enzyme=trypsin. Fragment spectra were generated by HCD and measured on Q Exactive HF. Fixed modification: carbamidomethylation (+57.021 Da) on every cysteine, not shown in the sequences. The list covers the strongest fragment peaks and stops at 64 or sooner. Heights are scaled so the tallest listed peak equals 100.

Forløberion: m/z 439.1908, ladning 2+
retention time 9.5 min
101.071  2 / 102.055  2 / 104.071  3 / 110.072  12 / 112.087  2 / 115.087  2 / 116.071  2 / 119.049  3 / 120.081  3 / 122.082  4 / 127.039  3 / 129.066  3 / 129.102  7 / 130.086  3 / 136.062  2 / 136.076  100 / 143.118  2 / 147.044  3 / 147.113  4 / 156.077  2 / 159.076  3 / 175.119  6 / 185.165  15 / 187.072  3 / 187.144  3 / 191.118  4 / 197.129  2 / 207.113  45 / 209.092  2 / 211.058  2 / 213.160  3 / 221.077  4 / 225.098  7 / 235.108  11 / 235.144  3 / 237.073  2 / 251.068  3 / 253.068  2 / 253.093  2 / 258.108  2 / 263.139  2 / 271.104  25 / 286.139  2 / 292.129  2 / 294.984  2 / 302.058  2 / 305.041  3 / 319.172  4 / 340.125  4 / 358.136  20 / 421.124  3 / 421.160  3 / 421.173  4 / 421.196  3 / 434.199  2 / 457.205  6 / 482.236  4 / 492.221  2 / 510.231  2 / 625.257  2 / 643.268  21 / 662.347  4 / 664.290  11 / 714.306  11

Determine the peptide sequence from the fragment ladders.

Neutral mass 876.367 Da (precursor m/z 439.1908, 2+).

y ladder, starting at 19.018 for water plus a proton, read from the C-terminus:
y2 271.104: +252.086 = perhaps D + H (order unknown)
y3 358.136: +87.032 = S
y4 457.205: +99.069 = V
y(n) 643.268: +186.063 = perhaps W, or A + D, or E + G (order unknown)
y(n) 714.306: +71.038 = A
Delta (MH+ - last y): 163.07 = Y

In the b series, reading runs from the N-terminus and begins at a proton (1.007):
b2 235.108: +234.101 = perhaps A + Y, or F + S, or H + P (order unknown)
b3 292.129: +57.021 = G
b4 421.173: +129.044 = E

Reading, N- to C-terminus: YAGEVS[gap 252.086] (unresolved stretches are given as masses).

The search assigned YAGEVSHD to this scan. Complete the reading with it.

HD accounts for the 252.086 gap (calc. 252.086).
The peptide's calculated mass is 876.361 Da.

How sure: 99%
Explained peaks: 271.104 is y_2 +HD, 358.136 is y_3 +S, 457.205 is y_4 +V, 643.268 is y_6 +GE, 714.306 is y_7 +A, 235.108 is b_2 +YA, 292.129 is b_3 +G, 421.173 is b_4 +E, 253.093 is y_2-H2O, 340.125 is y_3-H2O, 625.257 is y_6-H2O, 207.113 is a_2, 101.071 is int. AG-CO, 129.066 is int. AG, 159.076 is int. GE-CO, 187.072 is int. GE, 225.098 is int. SH, 258.108 is int. AGE, 286.139 is int. GEV, 102.055 is imm(E), 110.072 is imm(H), 136.076 is imm(Y)